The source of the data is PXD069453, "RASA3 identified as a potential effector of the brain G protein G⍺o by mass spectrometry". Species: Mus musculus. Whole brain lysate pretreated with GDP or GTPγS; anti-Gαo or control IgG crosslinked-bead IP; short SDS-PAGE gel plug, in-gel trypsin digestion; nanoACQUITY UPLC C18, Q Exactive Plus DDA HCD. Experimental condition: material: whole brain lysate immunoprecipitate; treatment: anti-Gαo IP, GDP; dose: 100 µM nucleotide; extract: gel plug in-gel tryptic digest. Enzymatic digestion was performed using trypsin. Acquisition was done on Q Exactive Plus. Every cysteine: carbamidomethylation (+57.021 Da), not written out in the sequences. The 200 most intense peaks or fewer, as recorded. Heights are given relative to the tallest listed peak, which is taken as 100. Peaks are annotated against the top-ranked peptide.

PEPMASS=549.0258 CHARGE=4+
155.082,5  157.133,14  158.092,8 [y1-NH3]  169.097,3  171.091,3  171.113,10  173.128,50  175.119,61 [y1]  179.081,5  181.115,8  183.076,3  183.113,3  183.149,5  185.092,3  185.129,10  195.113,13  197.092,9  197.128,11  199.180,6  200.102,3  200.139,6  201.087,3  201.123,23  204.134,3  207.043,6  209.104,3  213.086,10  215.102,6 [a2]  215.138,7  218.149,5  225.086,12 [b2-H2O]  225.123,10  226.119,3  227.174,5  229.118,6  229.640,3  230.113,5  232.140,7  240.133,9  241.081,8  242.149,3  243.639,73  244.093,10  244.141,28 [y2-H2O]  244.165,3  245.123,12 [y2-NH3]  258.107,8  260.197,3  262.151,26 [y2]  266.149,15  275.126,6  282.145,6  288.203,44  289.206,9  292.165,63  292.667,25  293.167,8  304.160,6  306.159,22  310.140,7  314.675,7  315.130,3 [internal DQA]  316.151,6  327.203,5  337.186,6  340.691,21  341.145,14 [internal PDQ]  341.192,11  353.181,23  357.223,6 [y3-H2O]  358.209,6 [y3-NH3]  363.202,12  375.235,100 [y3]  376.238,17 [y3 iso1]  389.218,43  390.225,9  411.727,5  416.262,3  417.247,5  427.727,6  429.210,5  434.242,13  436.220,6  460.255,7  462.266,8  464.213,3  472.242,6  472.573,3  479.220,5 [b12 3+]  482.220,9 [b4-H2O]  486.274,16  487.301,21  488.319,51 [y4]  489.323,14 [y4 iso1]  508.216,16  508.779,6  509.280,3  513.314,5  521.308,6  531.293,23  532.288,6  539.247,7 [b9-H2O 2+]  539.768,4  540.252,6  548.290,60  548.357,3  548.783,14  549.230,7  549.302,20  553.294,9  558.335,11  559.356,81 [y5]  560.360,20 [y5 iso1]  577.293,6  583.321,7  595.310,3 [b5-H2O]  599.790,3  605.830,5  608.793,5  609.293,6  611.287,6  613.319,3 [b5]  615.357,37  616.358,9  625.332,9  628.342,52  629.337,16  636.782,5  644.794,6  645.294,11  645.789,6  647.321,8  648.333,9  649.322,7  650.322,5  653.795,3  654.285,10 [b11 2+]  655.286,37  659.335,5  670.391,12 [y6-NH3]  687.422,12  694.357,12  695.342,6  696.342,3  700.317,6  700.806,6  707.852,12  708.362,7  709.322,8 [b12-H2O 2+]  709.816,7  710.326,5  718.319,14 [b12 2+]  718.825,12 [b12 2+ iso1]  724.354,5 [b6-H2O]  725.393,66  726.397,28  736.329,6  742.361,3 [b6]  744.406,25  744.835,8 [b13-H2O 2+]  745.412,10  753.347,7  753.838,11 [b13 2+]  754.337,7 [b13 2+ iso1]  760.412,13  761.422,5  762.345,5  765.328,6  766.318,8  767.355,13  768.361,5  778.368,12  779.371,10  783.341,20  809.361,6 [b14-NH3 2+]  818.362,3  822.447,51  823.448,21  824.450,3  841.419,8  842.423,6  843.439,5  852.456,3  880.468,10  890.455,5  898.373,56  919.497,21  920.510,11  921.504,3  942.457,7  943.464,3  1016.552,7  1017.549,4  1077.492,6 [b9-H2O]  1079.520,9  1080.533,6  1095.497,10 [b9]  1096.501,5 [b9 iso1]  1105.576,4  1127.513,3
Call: [+42.0106]-EAEKLESEHPDQAQAILSR [fairly confident]
PTMs: acetylation on the N-terminus; Formula: C92H149N27O35; Precursor error: +1.4 ppm; Organism: Mus musculus; Precursor neutral mass: 2192.074 Da; Residues the ladder does not order: E1-L5, S7-H9, P10-D11